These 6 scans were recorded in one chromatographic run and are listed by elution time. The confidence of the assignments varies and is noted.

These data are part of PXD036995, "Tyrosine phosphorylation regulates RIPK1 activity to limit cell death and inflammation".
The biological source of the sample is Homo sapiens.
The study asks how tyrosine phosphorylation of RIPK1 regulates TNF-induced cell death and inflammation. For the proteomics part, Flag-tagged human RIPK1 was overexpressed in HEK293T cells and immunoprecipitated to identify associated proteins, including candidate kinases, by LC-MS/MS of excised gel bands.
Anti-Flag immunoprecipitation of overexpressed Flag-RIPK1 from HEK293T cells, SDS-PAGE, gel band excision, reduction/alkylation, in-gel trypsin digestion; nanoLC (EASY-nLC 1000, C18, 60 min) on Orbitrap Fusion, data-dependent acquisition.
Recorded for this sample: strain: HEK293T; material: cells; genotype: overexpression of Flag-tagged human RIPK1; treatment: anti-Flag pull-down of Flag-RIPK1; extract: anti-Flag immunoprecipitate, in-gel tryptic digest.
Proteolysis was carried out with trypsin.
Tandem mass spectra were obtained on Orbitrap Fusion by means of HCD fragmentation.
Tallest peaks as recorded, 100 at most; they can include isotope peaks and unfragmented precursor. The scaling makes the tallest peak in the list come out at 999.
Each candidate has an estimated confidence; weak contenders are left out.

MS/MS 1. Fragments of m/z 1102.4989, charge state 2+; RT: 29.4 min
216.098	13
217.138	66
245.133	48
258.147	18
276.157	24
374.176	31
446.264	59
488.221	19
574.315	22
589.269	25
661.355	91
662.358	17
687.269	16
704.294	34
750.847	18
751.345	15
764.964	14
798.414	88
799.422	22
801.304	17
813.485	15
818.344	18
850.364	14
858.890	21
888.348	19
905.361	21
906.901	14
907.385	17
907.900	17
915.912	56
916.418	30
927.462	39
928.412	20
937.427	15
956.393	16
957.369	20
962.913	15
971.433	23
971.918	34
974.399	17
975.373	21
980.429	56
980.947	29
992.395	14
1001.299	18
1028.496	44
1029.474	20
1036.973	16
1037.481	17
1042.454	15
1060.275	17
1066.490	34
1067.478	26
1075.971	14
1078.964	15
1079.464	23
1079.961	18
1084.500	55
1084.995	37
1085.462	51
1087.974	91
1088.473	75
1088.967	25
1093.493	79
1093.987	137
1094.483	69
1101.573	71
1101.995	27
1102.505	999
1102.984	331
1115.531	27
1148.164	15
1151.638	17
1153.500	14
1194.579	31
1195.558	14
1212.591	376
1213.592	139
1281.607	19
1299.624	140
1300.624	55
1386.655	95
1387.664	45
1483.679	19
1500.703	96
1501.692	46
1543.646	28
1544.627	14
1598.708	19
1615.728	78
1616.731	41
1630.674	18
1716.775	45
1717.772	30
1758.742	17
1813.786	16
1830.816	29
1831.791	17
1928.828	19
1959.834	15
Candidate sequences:
- MLENTDNSSPSTEHSQGLEK | 99%
PTMs: none | Molecular formula: C88H142N26O38S | Backbone bonds with an ion: 17 of 19 | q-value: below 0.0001 | Protein match: Zinc finger CCCH-type antiviral protein 1-like (ZC3HAV1L, Q96H79) | Protein's organism: Homo sapiens
Matched peaks:
int NT	216.098
a2	217.138
b2	245.133
y2-18	258.147
y2	276.157
b3	374.176
y4	446.264
b4	488.221
y5	574.315
b5	589.269
y6	661.355
y6 13C	662.358
b6-17	687.269
b6	704.294
y14(2+)	750.847
y14(2+) 13C	751.345
y7	798.414
y7 13C	799.422
b7-17	801.304
b7	818.344
y16-17(2+)	850.364
y16(2+)	858.890
b8-17	888.348
b8	905.361
y17-18(2+)	906.901
y17-17(2+)	907.385
y17(2+)	915.912
y17(2+) 13C	916.418
y8	927.462
b18-17(2+)	956.393
y18-18(2+)	971.433
y18-17(2+)	971.918
b9-18	974.399
b9-17	975.373
y18(2+)	980.429
b9	992.395
y9	1028.496
y19(2+)	1036.973
y19(2+) 13C	1037.481
precursor-18(2+)	1093.493
precursor-17(2+)	1093.987
precursor-17(2+) 13C	1094.483
y10	1115.531
y11-18	1194.579
y11-17	1195.558
y11	1212.591
y11 13C	1213.592
y12-18	1281.607
y12	1299.624
y12 13C	1300.624
y13	1386.655
y13 13C	1387.664
y14-17	1483.679
y14	1500.703
b14	1543.646
y15-17	1598.708
y15	1615.728
y15 13C	1616.731
b15	1630.674
y16	1716.775
y16 13C	1717.772
b16	1758.742
y17-17	1813.786
y17	1830.816
b18	1928.828
y18	1959.834

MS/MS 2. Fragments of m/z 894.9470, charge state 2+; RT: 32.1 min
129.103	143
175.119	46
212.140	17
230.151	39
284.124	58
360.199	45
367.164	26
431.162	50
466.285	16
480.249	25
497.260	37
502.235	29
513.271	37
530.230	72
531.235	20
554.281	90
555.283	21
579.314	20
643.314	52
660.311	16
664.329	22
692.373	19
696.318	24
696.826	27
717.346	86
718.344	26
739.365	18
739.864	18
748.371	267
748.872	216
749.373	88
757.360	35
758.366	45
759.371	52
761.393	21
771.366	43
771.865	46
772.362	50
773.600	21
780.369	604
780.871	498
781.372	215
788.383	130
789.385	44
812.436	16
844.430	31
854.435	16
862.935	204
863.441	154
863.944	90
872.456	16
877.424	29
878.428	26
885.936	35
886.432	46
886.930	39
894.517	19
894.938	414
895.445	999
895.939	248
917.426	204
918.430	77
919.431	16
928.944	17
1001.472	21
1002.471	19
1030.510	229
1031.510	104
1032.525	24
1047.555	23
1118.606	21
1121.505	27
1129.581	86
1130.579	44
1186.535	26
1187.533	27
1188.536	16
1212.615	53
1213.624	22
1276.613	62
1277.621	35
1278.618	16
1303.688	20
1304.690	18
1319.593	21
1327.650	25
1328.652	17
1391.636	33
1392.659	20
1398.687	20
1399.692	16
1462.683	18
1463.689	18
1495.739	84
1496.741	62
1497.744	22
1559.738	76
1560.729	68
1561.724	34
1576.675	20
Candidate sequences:
- TKPADM[Oxidation]VIEAYGHGQR | 99%
PTMs: oxidation on M6 | Molecular formula: C76H121N23O25S | Backbone bonds with an ion: 13 of 15 | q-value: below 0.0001 | Protein match: Pyridoxal phosphate homeostasis protein (PLPBP, O94903) | Protein's organism: Homo sapiens
Matched peaks:
y1	175.119
b2-18	212.140
b2	230.151
int PAD	284.124
y3	360.199
int PADM[Oxidation]	431.162
y4	497.260
b5	513.271
int PADM[Oxidation]V	530.230
int PADM[Oxidation]V 13C	531.235
y5	554.281
y5 13C	555.283
int PADM[Oxidation]VI	643.314
b6	660.311
y12-64(2+)	664.329
y12(2+)	696.318
y12(2+) 13C	696.826
y6	717.346
y6 13C	718.344
y14-64(2+)	748.371
y14-64(2+) 13C	748.872
y14-64(2+) 13C2	749.373
b7	759.371
y7-17	771.366
y14-17(2+)	771.865
y14-17(2+) 13C	772.362
y14(2+)	780.369
y14(2+) 13C	780.871
y14(2+) 13C2	781.372
y7	788.383
y7 13C	789.385
b8	872.456
precursor-18(2+)	885.936
precursor-17(2+)	886.432
precursor-17(2+) 13C	886.930
precursor(2+)	894.938
y8	917.426
y8 13C	918.430
y8 13C2	919.431
y9	1030.510
y9 13C	1031.510
y10	1129.581
y10 13C	1130.579
y11-64	1212.615
y11-64 13C	1213.624
y11	1276.613
y11 13C	1277.621
y11 13C2	1278.618
y12-64	1327.650
y12-64 13C	1328.652
y12	1391.636
y13-64	1398.687
y13-64 13C	1399.692
y13	1462.683
y13 13C	1463.689
y14-64	1495.739
y14-64 13C	1496.741
y14-64 13C2	1497.744
y14	1559.738
y14 13C	1560.729
y14 13C2	1561.724

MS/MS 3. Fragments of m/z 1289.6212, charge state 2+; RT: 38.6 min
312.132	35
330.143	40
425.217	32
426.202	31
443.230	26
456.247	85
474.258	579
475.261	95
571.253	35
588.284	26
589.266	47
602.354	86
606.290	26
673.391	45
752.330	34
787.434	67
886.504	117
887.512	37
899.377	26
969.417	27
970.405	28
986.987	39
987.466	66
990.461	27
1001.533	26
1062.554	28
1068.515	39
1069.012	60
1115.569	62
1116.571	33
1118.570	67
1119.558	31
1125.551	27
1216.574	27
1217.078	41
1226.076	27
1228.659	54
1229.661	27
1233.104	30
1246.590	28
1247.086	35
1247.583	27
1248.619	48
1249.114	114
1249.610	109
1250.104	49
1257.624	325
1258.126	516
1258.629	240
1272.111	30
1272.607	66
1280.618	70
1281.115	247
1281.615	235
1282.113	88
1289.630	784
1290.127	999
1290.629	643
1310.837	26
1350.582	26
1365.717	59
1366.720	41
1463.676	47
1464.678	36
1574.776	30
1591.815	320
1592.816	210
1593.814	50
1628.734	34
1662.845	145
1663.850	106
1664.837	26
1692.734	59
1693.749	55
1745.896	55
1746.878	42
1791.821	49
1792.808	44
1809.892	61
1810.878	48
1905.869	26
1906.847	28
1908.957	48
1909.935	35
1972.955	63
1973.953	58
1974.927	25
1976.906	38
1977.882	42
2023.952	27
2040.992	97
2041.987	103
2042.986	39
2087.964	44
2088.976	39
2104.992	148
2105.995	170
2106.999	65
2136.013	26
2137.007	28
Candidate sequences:
- NGGTLYYM[Oxidation]APEHLNDVNAKPTEK | 99%
PTMs: oxidation on M8 | Molecular formula: C112H172N30O38S | Backbone bonds with an ion: 16 of 22 | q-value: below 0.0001 | Protein match: Receptor-interacting serine/threonine-protein kinase 1 (RIPK1, Q13546) | Protein's organism: Homo sapiens
Matched peaks:
b4-18	312.132
b4	330.143
b5-18	425.217
b5-17	426.202
b5	443.230
y4-18	456.247
y4	474.258
y4 13C	475.261
b6-18	588.284
b6-17	589.266
y5	602.354
b6	606.290
y6	673.391
b7-17	752.330
y7	787.434
y8	886.504
y8 13C	887.512
b8-17	899.377
b9-18	969.417
b9-17	970.405
y17(2+)	986.987
y9	1001.533
y18(2+)	1068.515
y18(2+) 13C	1069.012
y10	1115.569
y10 13C	1116.571
b22(2+)	1216.574
b22(2+) 13C	1217.078
y11	1228.659
y11 13C	1229.661
precursor-64(2+)	1257.624
precursor-64(2+) 13C	1258.126
precursor-64(2+) 13C2	1258.629
precursor-18(2+)	1280.618
precursor-17(2+)	1281.115
precursor-17(2+) 13C	1281.615
precursor-17(2+) 13C2	1282.113
precursor(2+)	1289.630
precursor(2+) 13C	1290.127
precursor(2+) 13C2	1290.629
b12	1350.582
y12	1365.717
y12 13C	1366.720
b13	1463.676
b13 13C	1464.678
y14-17	1574.776
y14	1591.815
y14 13C	1592.816
y14 13C2	1593.814
b15-64	1628.734
y15	1662.845
y15 13C	1663.850
b15	1692.734
b15 13C	1693.749
y16-64	1745.896
b16	1791.821
y16	1809.892
b17	1905.869
y17-64	1908.957
y17	1972.955
y17 13C	1973.953
b18	1976.906
b19-64	2040.992
b19-64 13C	2041.987
b19-64 13C2	2042.986
b19-17	2087.964
b19-17 13C	2088.976
b19	2104.992
b19 13C	2105.995
b19 13C2	2106.999
y18	2136.013
y18 13C	2137.007

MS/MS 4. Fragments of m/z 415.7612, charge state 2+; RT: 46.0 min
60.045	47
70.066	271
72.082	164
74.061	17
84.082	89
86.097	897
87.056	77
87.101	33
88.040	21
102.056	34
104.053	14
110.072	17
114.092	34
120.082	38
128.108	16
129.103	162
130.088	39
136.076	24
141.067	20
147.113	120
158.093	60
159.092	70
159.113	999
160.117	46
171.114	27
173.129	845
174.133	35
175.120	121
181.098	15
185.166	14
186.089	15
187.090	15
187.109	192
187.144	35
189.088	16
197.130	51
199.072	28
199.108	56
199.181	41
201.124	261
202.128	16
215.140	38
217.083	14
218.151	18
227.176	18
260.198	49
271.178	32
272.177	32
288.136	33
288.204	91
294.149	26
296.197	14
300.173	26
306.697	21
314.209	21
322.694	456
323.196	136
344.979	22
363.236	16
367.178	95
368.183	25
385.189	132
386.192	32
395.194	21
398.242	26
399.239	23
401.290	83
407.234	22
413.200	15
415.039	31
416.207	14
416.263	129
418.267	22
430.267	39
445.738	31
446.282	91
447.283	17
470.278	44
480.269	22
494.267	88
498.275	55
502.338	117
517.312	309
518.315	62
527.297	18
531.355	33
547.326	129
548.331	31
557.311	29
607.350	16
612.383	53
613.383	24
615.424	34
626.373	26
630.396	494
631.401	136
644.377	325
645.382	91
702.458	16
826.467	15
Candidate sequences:
- SLLTQLR | 60%
Matched peaks:
a1	60.045
immonium T	74.061
immonium L/I	86.097
immonium L/I 13C	87.101
y1-17	158.093
a2	173.129
a2 13C	174.133
y1	175.120
b2	201.124
b2 13C	202.128
y2-17	271.178
y2	288.204
b3-18	296.197
y5-18(2+)	306.697
b3	314.209
y6-18(2+)	363.236
y3-17	399.239
y4	517.312
y4 13C	518.315
y5-18	612.383
y5-18 13C	613.383
y5	630.396
y5 13C	631.401

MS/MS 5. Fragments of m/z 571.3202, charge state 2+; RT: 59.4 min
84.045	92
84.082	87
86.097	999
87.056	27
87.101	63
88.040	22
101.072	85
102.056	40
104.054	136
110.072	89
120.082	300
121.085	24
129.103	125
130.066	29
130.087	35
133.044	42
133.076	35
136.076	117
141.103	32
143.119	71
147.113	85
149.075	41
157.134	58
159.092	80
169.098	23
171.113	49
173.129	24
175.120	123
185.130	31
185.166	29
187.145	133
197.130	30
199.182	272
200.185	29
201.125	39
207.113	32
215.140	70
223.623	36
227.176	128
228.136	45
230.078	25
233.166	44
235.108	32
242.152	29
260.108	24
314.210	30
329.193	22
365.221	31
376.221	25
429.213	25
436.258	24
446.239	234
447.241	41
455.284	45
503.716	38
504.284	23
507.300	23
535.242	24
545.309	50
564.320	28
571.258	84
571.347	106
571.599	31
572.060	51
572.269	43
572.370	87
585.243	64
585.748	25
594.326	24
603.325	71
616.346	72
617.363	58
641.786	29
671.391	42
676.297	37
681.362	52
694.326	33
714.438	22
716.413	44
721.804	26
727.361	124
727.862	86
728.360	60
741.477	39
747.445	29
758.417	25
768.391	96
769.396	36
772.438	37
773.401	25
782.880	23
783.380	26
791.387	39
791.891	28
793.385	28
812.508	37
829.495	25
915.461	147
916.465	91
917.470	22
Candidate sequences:
- LLFSSSAAFAK | 99%
PTMs: none | Molecular formula: C54H84N12O15 | Backbone bonds with an ion: 8 of 10 | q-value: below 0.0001 | Protein match: Outer kinetochore KNL1 complex subunit KNL1 (KNL1, Q8NG31) | Protein's organism: Homo sapiens
Matched peaks:
immonium K-17	84.082
immonium L/I	86.097
immonium L/I 13C	87.101
immonium F	120.082
immonium F 13C	121.085
y1-18	129.103
y1-17	130.087
y1	147.113
a2	199.182
a2 13C	200.185
y2-17	201.125
b2	227.176
y3	365.221
y4	436.258
y5	507.300
y6	594.326
y7	681.362
y8	768.391
y8 13C	769.396
y9	915.461
y9 13C	916.465
y9 13C2	917.470

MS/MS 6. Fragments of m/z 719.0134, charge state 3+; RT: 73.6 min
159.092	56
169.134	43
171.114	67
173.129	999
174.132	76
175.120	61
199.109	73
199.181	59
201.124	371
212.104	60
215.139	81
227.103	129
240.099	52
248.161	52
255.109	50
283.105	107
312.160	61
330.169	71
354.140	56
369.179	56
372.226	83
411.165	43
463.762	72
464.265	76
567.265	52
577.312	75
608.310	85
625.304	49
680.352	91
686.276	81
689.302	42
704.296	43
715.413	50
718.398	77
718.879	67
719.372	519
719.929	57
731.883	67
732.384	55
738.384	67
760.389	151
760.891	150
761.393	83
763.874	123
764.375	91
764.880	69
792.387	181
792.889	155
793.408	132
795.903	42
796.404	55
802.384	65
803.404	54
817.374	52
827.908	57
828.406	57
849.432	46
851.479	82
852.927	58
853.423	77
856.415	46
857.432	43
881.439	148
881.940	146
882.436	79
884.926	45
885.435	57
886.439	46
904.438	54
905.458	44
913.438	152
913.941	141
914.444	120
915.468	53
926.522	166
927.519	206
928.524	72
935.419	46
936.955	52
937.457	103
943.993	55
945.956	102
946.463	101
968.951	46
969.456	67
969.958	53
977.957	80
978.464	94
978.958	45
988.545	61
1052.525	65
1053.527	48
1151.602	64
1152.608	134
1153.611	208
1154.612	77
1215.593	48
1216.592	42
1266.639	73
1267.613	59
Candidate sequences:
- SLEGGGAGPVDYHLLM[Oxidation]M[Oxidation]FTK | 99%
PTMs: oxidation on M16 and oxidation on M17 | Molecular formula: C95H147N23O30S2 | Backbone bonds with an ion: 13 of 19 | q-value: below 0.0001 | Protein match: Xyloside xylosyltransferase 1 (XXYLT1, Q8NBI6) | Protein's organism: Homo sapiens
Matched peaks:
a2	173.129
a2 13C	174.132
b2	201.124
y2	248.161
b3-18	312.160
b3	330.169
b4-18	369.179
y5-64	625.304
y5	689.302
y6-64	738.384
y13-64(2+)	760.389
y13-64(2+) 13C	760.891
y13-64(2+) 13C2	761.393
y12(2+)	763.874
y12(2+) 13C	764.375
y12(2+) 13C2	764.880
y13(2+)	792.387
y13(2+) 13C	792.889
y14-64(2+)	795.903
y14-64(2+) 13C	796.404
y6	802.384
y14(2+)	827.908
y14(2+) 13C	828.406
y16-64(2+)	852.927
y16-64(2+) 13C	853.423
y15(2+)	856.415
y17-64(2+)	881.439
y17-64(2+) 13C	881.940
y17-64(2+) 13C2	882.436
y16(2+)	884.926
y17-18(2+)	904.438
y17(2+)	913.438
y17(2+) 13C	913.941
y17(2+) 13C2	914.444
y7	915.468
y18-64(2+)	945.956
y18-64(2+) 13C	946.463
y18-18(2+)	968.951
y18-17(2+)	969.456
y18-17(2+) 13C	969.958
y18(2+)	977.957
y18(2+) 13C	978.464
y18(2+) 13C2	978.958
y8	1052.525
y8 13C	1053.527
y9-64	1151.602
y9	1215.593
y9 13C	1216.592